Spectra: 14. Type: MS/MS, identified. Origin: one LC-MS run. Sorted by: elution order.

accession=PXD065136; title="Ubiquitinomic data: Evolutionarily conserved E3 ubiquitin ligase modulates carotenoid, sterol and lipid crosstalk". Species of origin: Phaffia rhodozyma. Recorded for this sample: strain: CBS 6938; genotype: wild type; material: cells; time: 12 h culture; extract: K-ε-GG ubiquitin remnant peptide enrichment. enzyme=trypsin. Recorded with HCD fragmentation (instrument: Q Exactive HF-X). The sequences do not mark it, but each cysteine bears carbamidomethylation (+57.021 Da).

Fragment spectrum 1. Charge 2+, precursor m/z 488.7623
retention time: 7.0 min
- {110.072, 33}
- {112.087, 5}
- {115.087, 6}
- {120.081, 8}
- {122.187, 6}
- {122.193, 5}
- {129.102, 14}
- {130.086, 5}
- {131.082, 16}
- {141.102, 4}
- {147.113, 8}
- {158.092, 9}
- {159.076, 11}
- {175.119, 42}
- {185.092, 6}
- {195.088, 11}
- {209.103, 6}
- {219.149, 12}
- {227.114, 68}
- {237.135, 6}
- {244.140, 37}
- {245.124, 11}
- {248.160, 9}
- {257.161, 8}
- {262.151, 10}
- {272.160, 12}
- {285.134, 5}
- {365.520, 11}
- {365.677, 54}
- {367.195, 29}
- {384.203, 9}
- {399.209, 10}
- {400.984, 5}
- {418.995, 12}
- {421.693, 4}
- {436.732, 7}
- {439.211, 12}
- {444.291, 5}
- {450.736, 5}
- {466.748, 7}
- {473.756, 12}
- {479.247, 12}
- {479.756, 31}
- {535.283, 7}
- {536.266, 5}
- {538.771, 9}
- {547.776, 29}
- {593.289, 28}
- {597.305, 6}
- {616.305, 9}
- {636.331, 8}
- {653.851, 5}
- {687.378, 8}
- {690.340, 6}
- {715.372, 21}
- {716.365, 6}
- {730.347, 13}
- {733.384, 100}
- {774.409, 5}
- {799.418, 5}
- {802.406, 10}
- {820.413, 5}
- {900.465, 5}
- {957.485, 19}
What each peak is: 175.119 is y1 +R, 262.151 is y2 +S, 535.283 is y5 +SSV, 636.331 is y6 +T, 733.384 is y7 +P, 367.195 is y7²⁺, 244.140 is b2 +SR, 616.305 is b6, 715.372 is b7 +V, 802.406 is b8 +S, 158.092 is y1-NH3, 245.124 is y2-NH3, 436.732 is y8-NH3²⁺, 227.114 is b2-NH3, 687.378 is a7, 774.409 is a8, 479.756 is p-H2O²⁺, 112.087 is imm. R-NH3
Proposed peptides:
1. SRPTSSVSR (99%)
Calculated mass: 975.5098 Da | Precursor mass error: +0.3 ppm

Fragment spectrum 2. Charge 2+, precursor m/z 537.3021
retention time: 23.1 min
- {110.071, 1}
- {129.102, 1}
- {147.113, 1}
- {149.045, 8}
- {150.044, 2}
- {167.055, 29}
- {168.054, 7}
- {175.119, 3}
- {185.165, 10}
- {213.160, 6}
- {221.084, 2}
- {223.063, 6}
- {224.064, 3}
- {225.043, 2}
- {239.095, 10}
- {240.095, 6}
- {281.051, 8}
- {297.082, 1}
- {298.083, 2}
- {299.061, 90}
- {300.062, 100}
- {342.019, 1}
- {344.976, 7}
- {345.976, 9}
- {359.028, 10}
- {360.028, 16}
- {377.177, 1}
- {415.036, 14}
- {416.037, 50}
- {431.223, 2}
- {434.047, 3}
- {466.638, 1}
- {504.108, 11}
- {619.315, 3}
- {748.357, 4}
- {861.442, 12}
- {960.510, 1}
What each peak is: 175.119 is y1 +R, 377.177 is y3 +SD, 619.315 is y4 +K[GG], 748.357 is y5 +E, 861.442 is y6 +L, 431.223 is y6²⁺, 960.510 is y7 +V, 213.160 is b2 +LV, 185.165 is a2
Proposed peptides:
1. LVLEK[GG]SDR (90%)
Calculated mass: 1072.5877 Da | Precursor mass error: +1.8 ppm

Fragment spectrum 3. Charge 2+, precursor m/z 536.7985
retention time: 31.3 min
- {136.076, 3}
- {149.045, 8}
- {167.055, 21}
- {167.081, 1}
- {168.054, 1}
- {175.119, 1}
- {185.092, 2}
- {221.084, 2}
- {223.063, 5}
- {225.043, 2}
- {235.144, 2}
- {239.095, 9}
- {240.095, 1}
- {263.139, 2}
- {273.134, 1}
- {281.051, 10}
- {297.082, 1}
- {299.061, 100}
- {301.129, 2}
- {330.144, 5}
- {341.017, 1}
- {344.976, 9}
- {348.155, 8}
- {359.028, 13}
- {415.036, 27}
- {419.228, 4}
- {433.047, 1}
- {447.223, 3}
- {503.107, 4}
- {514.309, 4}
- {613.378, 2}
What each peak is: 175.119 is y1 +R, 514.309 is y3 +PK[GG], 613.378 is y4 +V
Proposed peptides:
1. VSSWVPK[GG]R (90%)
Calculated mass: 1071.5825 Da | Precursor mass error: -0.1 ppm

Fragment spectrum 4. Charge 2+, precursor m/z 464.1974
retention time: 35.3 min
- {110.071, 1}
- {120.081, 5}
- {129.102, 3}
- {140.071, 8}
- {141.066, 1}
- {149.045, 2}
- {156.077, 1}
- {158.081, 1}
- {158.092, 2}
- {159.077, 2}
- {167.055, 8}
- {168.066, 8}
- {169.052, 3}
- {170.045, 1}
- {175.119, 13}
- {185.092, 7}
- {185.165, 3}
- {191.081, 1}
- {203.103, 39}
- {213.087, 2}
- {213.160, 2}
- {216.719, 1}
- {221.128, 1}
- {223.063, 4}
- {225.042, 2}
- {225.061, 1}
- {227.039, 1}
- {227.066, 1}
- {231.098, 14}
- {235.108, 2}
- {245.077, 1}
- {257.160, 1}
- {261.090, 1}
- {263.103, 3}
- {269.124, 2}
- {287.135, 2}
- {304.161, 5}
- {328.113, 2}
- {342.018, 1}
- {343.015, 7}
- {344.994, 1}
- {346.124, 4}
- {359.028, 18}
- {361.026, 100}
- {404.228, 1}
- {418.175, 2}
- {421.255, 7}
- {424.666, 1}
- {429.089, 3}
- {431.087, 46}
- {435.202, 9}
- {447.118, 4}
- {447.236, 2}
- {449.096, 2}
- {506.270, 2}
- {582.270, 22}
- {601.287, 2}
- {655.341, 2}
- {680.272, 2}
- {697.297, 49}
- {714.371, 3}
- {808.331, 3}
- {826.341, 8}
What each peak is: 175.119 is y1 +R, 304.161 is y2 +E, 435.202 is y3 +M, 582.270 is y4 +F, 697.297 is y5 +D, 826.341 is y6 +E, 231.098 is b2 +TE, 346.124 is b3 +D, 158.092 is y1-NH3, 287.135 is y2-NH3, 418.175 is y3-NH3, 680.272 is y5-NH3, 808.331 is y6-H2O, 213.087 is b2-H2O, 328.113 is b3-H2O, 203.103 is a2, 120.081 is imm. F
Proposed peptides:
1. TEDFMER (99%)
Calculated mass: 926.3804 Da | Precursor mass error: -0.1 ppm

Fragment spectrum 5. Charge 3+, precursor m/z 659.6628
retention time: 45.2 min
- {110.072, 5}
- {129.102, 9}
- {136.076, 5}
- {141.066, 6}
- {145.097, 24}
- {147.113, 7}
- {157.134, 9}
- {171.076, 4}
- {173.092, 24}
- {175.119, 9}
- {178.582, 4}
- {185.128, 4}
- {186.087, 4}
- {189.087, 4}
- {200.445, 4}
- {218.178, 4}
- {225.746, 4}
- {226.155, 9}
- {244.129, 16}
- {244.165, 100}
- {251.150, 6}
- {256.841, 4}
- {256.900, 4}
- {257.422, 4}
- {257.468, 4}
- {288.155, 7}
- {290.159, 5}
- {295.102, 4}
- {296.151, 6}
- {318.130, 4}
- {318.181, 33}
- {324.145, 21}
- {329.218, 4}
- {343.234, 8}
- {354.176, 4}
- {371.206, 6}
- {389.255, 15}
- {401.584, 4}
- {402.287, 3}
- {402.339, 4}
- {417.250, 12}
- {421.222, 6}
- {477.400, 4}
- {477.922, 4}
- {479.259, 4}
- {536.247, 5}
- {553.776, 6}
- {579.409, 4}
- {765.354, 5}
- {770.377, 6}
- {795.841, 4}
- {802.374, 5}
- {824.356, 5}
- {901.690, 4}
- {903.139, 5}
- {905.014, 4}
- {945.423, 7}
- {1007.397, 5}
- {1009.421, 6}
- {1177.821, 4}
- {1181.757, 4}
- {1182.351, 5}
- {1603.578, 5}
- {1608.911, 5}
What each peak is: 175.119 is y1 +R, 421.222 is y3 +VM[Oxidation], 536.247 is y4 +D, 765.354 is y6 +TQ, 1009.421 is y8 +DE, 173.092 is b2 +TA, 244.129 is b3 +A, 324.145 is y5-NH3²⁺, 945.423 is y8-CH4SO, 802.374 is y12-NH3²⁺, 145.097 is a2
Proposed peptides:
1. TAAIQK[GG]QIDETQDVM[Oxidation]R (90%)
Calculated mass: 1975.9633 Da | Precursor mass error: +1.7 ppm

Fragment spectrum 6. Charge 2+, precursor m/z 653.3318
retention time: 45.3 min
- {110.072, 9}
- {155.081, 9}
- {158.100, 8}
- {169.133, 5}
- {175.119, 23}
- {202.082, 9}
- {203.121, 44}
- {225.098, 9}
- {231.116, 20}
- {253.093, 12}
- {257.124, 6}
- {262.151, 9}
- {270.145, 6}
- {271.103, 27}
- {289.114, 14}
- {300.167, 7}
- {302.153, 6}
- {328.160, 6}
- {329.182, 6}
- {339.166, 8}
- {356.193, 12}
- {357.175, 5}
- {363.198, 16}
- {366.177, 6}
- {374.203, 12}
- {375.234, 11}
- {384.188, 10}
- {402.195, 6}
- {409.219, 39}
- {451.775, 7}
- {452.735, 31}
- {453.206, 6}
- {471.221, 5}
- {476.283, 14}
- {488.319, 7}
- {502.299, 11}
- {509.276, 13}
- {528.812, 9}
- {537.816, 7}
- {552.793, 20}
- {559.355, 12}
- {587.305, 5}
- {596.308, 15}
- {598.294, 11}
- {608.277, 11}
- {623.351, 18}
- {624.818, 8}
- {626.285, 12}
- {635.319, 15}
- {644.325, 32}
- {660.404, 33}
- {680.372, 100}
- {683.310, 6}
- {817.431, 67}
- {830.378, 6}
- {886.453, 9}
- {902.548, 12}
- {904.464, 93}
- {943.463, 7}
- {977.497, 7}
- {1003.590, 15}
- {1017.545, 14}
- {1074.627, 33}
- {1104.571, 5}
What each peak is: 175.119 is y1 +R, 262.151 is y2 +S, 363.198 is y3 +T, 476.283 is y4 +L, 623.351 is y5 +F, 680.372 is y6 +G, 817.431 is y7 +H, 409.219 is y7²⁺, 904.464 is y8 +S, 452.735 is y8²⁺, 1017.545 is y9 +L, 509.276 is y9²⁺, 1104.571 is y10 +S, 552.793 is y10²⁺, 596.308 is y11²⁺ +S, 624.818 is y12²⁺ +G, 202.082 is b3 +GGS, 289.114 is b4 +S, 402.195 is b5 +L, 626.285 is b7 +SH, 683.310 is b8 +G, 830.378 is b9 +F, 943.463 is b10 +L, 886.453 is y8-H2O, 587.305 is y11-H2O²⁺, 271.103 is b4-H2O, 384.188 is b5-H2O, 471.221 is b6-H2O, 608.277 is b7-H2O, 374.203 is a5, 598.294 is a7, 644.325 is p-H2O²⁺, 225.098 is internal-SH, 110.072 is imm. H
Proposed peptides:
1. GGSSLSHGFLTSR (99%)
Calculated mass: 1304.6473 Da | Precursor mass error: +1.3 ppm

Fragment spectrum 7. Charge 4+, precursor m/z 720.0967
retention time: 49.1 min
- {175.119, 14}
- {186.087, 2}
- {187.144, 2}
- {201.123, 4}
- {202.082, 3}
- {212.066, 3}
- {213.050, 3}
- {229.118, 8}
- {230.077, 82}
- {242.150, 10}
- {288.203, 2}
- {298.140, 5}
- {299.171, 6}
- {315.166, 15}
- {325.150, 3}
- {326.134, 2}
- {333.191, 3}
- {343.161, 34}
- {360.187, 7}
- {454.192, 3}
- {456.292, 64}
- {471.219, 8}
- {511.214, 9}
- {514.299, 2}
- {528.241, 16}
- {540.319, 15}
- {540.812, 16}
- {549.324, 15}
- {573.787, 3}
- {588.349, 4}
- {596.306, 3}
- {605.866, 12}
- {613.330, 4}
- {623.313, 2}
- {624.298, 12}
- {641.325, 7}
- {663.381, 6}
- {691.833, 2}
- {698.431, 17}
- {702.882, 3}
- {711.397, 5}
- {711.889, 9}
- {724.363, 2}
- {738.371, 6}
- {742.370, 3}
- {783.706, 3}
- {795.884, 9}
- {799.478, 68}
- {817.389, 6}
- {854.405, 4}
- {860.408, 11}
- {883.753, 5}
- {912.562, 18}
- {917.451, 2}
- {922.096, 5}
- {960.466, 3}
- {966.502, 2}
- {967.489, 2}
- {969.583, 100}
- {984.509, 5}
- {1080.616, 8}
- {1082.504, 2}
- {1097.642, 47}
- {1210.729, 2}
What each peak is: 175.119 is y1 +R, 573.787 is y10²⁺, 738.371 is y12²⁺ +SK[GG], 795.884 is y13²⁺ +D, 860.408 is y14²⁺ +E, 960.466 is y16²⁺ +SL, 1082.504 is y18²⁺ +ED, 783.706 is y20³⁺ +GK, 817.389 is y21³⁺ +T, 883.753 is y23³⁺ +AQ, 922.096 is y24³⁺ +D, 229.118 is b2 +LD, 201.123 is a2
Proposed peptides:
1. LDAQTGKEDSLEDSK[GG]NTLRPSMGDR (90%)
Calculated mass: 2876.3570 Da | Precursor mass error: +0.2 ppm

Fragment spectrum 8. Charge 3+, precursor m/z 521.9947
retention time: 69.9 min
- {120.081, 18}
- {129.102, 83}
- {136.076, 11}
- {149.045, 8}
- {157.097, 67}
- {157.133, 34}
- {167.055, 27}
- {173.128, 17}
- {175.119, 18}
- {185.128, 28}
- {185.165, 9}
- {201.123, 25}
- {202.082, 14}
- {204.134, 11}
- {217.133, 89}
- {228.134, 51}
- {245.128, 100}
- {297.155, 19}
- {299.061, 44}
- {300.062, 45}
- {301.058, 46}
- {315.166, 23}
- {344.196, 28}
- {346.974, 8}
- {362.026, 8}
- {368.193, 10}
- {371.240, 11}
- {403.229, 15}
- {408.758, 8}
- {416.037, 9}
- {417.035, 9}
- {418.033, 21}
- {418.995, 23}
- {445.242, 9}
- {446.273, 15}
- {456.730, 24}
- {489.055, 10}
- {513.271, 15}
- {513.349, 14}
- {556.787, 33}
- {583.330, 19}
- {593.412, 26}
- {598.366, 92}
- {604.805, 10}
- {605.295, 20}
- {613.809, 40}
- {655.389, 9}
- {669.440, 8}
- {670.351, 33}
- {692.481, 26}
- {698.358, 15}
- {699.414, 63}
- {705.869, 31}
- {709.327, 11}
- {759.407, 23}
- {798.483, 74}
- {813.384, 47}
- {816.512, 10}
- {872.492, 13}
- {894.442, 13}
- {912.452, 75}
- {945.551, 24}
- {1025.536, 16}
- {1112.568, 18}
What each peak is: 175.119 is y1 +R, 403.229 is y3 +LD, 759.407 is y5 +NK[GG], 872.492 is y6 +I, 593.412 is b5, 692.481 is b6 +V
Proposed peptides:
1. LRPILVINK[GG]LDR (90%)
Calculated mass: 1562.9620 Da | Precursor mass error: +0.1 ppm

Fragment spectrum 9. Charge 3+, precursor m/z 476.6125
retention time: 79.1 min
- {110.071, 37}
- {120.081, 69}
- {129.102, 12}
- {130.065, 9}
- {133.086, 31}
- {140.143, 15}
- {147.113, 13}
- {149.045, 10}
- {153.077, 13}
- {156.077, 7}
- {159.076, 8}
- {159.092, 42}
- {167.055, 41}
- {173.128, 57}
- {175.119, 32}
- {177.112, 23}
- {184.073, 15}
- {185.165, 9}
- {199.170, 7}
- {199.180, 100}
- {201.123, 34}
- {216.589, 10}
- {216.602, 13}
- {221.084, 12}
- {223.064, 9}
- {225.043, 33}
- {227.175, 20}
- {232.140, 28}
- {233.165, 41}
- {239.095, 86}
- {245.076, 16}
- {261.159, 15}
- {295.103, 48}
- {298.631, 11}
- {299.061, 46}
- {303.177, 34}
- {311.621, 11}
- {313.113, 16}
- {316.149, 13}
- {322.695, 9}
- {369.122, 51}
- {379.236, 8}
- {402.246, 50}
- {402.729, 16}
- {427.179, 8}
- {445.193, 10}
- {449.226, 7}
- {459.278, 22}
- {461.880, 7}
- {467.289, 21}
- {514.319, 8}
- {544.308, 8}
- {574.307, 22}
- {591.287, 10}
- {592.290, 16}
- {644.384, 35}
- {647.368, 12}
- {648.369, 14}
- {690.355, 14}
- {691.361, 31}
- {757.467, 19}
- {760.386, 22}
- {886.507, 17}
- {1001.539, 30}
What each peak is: 175.119 is y1 +R, 232.140 is y2 +G, 303.177 is y3 +A, 402.246 is y4 +V, 644.384 is y5 +K[GG], 322.695 is y5²⁺, 757.467 is y6 +L, 379.236 is y6²⁺, 886.507 is y7 +E, 1001.539 is y8 +D, 227.175 is b2 +LI, 199.180 is a2, 316.149 is internal-SLD, 445.193 is internal-SLDE
Proposed peptides:
1. LISLDELK[GG]VAGR (99%)
Calculated mass: 1426.8144 Da | Precursor mass error: +0.9 ppm

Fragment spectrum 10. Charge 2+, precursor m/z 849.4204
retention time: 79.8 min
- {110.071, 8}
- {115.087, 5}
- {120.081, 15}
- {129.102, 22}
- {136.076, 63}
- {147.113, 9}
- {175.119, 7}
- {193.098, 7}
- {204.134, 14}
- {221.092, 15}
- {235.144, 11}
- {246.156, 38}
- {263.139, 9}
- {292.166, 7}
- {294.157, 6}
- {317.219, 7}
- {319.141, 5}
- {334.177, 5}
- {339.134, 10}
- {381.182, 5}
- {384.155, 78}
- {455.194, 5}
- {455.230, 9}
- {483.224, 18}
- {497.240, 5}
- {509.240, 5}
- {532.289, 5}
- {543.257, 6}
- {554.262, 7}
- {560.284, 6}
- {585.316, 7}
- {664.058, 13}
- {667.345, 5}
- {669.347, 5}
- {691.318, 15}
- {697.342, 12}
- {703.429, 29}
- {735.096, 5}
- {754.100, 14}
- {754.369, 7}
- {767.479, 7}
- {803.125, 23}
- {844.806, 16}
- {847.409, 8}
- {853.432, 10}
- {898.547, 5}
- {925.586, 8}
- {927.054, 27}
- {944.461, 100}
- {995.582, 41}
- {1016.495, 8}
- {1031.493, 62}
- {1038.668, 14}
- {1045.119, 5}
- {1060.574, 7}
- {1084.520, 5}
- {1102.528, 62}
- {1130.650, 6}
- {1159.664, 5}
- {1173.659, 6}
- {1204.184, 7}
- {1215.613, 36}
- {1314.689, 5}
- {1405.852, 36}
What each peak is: 175.119 is y1 +R, 246.156 is y2 +A, 691.318 is y6, 847.409 is y8 +GV, 944.461 is y9 +P, 1031.493 is y10 +S, 1102.528 is y11 +A, 1215.613 is y12 +L, 1314.689 is y13 +V, 221.092 is b2 +GY, 384.155 is b3 +Y, 483.224 is b4 +V, 667.345 is b6 +LA, 754.369 is b7 +S, 1084.520 is y11-H2O, 543.257 is y11-NH3²⁺, 193.098 is a2, 455.230 is a4, 235.144 is internal-YV-CO, 263.139 is internal-YV, 136.076 is imm. Y
Proposed peptides:
1. GYYVLASPGVAQMDAR (99%)
Calculated mass: 1696.8243 Da | Precursor mass error: +1.2 ppm

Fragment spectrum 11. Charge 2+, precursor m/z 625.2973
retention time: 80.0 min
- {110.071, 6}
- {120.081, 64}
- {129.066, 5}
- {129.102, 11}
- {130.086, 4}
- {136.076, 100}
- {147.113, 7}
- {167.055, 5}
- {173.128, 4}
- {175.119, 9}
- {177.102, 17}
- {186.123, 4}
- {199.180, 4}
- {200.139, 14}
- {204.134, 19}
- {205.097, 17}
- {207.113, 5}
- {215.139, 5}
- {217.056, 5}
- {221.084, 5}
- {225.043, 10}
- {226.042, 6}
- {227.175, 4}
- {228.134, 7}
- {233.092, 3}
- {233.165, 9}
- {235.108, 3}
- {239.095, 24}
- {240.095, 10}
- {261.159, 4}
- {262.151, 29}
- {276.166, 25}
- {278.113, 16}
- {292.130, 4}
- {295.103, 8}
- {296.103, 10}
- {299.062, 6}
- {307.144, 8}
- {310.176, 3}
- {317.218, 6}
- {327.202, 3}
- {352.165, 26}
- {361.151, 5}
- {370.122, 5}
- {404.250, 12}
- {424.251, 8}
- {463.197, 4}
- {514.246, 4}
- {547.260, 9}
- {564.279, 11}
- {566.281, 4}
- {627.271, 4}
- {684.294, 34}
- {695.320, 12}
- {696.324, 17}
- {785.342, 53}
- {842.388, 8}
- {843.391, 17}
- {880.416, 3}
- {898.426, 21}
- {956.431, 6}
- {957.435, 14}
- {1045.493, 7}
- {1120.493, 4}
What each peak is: 175.119 is y1 +R, 262.151 is y2 +S, 627.271 is y5 +SYD, 684.294 is y6 +G, 785.342 is y7 +T, 898.426 is y8 +L, 1045.493 is y9 +F, 205.097 is b2 +GF, 352.165 is b3 +F, 880.416 is y8-H2O, 514.246 is y9-H2O²⁺, 177.102 is a2, 215.139 is internal-LT, 233.165 is internal-FL-CO, 261.159 is internal-FL, 120.081 is imm. F, 136.076 is imm. Y
Proposed peptides:
1. GFFLTGSYDSR (99%)
Calculated mass: 1248.5775 Da | Precursor mass error: +2.0 ppm
Likely also present: GAYNFMCSLGK (2+), giving 129.066 is b2, 147.113 is y1, 204.134 is y2, 292.130 is b3, 317.218 is y3, 404.250 is y4, 564.279 is y5, 695.320 is y6, 842.388 is y7, 956.431 is y8

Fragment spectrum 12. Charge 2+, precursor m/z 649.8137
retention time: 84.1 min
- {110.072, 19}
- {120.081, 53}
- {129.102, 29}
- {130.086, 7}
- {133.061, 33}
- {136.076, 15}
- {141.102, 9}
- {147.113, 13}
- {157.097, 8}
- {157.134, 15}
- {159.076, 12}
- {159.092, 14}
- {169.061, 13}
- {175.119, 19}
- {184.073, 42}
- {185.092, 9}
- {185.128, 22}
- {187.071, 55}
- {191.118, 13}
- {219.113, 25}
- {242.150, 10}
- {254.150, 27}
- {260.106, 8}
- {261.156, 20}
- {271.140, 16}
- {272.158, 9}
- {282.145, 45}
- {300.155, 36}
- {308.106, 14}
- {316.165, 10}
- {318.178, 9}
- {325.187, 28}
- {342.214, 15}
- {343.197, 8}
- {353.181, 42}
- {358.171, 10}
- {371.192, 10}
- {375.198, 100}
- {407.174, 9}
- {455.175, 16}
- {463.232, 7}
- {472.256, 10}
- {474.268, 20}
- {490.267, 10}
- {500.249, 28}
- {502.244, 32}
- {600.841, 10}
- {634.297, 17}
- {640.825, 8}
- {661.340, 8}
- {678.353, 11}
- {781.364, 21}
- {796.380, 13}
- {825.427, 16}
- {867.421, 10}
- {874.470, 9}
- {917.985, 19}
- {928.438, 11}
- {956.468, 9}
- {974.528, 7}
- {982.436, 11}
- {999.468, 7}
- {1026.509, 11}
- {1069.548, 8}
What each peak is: 133.061 is y1 +N, 375.198 is y2 +K[GG], 474.268 is y3 +V, 634.297 is y4 +C, 781.364 is y5 +F, 928.438 is y6 +F, 999.468 is y7 +A, 187.071 is b2 +EG, 300.155 is b3 +L, 371.192 is b4 +A, 358.171 is y2-NH3, 982.436 is y7-NH3, 169.061 is b2-H2O, 282.145 is b3-H2O, 353.181 is b4-H2O, 159.076 is a2, 272.158 is a3, 343.197 is a4, 157.134 is internal-LA-CO, 185.128 is internal-LA, 191.118 is internal-AF-CO, 219.113 is internal-AF, 242.150 is internal-GLA, 260.106 is internal-CV, 308.106 is internal-FC, 342.214 is internal-VK[GG], 407.174 is internal-FCV, 455.175 is internal-FFC, 502.244 is internal-CVK[GG], 120.081 is imm. F
Proposed peptides:
1. EGLAFFCVK[GG]N (99%)
Calculated mass: 1297.6125 Da | Precursor mass error: +0.3 ppm

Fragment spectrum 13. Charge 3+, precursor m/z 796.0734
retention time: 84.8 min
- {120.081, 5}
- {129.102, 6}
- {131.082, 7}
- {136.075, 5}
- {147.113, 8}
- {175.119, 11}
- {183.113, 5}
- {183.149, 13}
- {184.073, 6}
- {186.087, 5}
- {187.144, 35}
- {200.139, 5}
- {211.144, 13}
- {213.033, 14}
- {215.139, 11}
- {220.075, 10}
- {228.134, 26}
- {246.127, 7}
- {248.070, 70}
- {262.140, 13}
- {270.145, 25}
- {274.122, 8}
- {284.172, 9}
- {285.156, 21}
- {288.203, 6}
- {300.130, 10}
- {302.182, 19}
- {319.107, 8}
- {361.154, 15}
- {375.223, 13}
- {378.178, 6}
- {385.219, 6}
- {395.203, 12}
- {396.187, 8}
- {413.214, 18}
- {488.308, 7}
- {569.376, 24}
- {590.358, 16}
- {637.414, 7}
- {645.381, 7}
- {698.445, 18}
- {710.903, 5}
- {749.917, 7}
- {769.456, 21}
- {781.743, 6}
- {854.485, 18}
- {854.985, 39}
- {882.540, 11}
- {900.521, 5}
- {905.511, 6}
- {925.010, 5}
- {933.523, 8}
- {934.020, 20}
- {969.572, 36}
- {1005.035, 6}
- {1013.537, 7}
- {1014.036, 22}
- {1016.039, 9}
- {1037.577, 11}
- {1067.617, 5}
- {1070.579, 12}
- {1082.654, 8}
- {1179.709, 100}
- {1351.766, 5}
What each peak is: 147.113 is y1 +K, 262.140 is y2 +D, 375.223 is y3 +L, 488.308 is y4 +L, 698.445 is y6 +PL, 900.521 is y8 +AM, 1037.577 is y9 +H, 854.485 is y14²⁺, 933.523 is y16²⁺ +GT, 1013.537 is y17²⁺ +C, 248.070 is b2 +SC, 361.154 is b3 +L, 129.102 is y1-H2O, 925.010 is y16-NH3²⁺, 220.075 is a2, 319.107 is internal-CGT, 120.081 is imm. F
Proposed peptides:
1. SCLCGTPLFAK[GG]HAMPLLLDK (99%)
Calculated mass: 2385.2007 Da | Precursor mass error: -1.0 ppm

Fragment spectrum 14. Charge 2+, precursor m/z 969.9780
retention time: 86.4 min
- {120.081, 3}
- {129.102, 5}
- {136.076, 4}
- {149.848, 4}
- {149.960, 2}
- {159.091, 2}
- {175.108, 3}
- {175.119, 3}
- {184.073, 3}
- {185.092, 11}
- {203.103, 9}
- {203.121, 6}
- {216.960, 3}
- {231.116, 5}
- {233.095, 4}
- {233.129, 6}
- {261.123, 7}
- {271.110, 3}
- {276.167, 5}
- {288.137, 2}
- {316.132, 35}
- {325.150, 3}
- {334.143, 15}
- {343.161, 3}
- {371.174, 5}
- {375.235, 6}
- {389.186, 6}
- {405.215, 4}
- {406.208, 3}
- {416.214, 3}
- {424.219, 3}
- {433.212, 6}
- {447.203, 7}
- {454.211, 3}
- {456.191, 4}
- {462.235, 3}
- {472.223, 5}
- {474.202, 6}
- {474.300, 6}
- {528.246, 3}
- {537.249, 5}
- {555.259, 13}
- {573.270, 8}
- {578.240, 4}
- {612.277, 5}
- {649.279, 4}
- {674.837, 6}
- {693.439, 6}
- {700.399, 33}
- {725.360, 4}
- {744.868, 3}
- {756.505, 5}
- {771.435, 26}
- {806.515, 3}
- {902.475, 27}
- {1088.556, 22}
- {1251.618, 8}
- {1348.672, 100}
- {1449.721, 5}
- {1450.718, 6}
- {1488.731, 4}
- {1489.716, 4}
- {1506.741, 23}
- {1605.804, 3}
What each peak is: 175.119 is y1 +R, 276.167 is y2 +T, 375.235 is y3 +V, 474.300 is y4 +V, 700.399 is y6 +PE, 771.435 is y7 +A, 902.475 is y8 +M, 1088.556 is y9 +W, 1251.618 is y10 +Y, 1348.672 is y11 +P, 674.837 is y11²⁺, 1449.721 is y12 +T, 725.360 is y12²⁺, 1506.741 is y13 +G, 1605.804 is y14 +V, 203.103 is b2 +TT, 334.143 is b3 +M, 433.212 is b4 +V, 1488.731 is y13-H2O, 1489.716 is y13-NH3, 744.868 is y13-H2O²⁺, 185.092 is b2-H2O, 316.132 is b3-H2O, 472.223 is b5-H2O, 573.270 is b6-H2O, 175.108 is a2, 405.215 is a4, 203.121 is internal-MV-CO, 231.116 is internal-MV, 233.095 is internal-TM, 233.129 is internal-PY-CO, 261.123 is internal-PY, 288.137 is internal-MVG, 389.186 is internal-TMVG, 447.203 is internal-PYW, 578.240 is internal-PYWM, 649.279 is internal-PYWMA, 136.076 is imm. Y, 159.091 is imm. W, 1450.718 is y12+i
Proposed peptides:
1. TTMVGTPYWMAPEVVTR (99%)
Calculated mass: 1937.9379 Da | Precursor mass error: +1.8 ppm